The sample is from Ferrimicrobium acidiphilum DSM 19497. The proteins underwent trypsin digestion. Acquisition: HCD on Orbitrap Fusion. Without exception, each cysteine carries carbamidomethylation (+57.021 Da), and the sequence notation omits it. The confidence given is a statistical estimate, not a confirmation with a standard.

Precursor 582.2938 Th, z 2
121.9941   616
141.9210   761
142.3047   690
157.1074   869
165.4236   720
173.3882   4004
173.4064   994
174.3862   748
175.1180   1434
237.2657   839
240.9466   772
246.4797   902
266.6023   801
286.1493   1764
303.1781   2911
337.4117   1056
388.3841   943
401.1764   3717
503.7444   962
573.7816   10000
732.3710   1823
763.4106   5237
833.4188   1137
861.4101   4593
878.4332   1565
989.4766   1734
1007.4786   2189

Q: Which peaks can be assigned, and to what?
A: 175.1180 [y1 +R] | 303.1781 [y3 +AG] | 763.4106 [y7] | 878.4332 [y8 +D] | 1007.4786 [y9 +E] | 286.1493 [b2 +RE] | 401.1764 [b3 +D] | 732.3710 [b6 +IAF] | 861.4101 [b7 +E] | 989.4766 [b9 +AG] | 157.1074 [y1-H2O] | 833.4188 [a7] | 573.7816 [p-NH3 2+]

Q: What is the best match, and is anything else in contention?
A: REDIAFEAGR
Confidence: very strong, 99%
Lower-ranked matches: -